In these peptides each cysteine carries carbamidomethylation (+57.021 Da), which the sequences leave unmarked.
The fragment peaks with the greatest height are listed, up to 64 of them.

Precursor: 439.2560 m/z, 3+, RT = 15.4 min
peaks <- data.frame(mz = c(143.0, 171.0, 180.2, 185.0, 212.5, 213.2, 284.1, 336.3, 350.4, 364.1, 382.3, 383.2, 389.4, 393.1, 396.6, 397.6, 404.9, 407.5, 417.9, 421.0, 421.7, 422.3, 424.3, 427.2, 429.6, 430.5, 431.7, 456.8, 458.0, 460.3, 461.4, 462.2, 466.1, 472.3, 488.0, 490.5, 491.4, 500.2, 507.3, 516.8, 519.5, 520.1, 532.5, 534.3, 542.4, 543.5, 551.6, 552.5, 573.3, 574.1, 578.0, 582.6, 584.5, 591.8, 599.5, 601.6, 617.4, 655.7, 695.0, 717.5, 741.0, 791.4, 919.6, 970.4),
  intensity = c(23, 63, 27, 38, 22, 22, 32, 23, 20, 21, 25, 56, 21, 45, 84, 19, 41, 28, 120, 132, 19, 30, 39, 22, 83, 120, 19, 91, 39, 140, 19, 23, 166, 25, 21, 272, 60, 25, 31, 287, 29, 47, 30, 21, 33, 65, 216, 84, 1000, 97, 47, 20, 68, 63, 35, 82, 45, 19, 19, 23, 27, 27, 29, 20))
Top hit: AVIIATGSYHRK, 0.90
PTMs: none | Elemental formula: C59H98N18O16 | Theoretical neutral mass: 1314.7408 Da | Precursor error: +4.1 ppm | Explained intensity: 33% | Backbone bonds with an ion: 4 of 11 | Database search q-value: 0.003 | Source protein: Thioredoxin reductase (C8U37_106132, A0A2T5IMF8) | Species: Trichococcus patagoniensis
Marked peaks:
* 284.1 = b3
* 460.3 = y8^2
* 507.3 = b10^2
* 516.8 = y9^2
* 573.3 = y10^2
* 919.6 = y8

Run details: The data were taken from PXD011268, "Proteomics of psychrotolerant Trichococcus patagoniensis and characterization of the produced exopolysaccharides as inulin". Organism(s): Trichococcus patagoniensis. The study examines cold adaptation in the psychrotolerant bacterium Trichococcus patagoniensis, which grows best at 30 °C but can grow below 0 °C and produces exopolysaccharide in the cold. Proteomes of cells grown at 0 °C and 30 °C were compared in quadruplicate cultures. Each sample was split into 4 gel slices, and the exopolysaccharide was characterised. Recorded for this sample: strain: DSM 18806T; material: cells; treatment: growth at 30 °C; extract: French press lysate, in-gel tryptic digest; fraction: gel slice c. Digested with trypsin. For these measurements the instrument was LTQ Orbitrap and fragmentation was done by CID. Expect fragment mass errors of up to 0.5 m/z.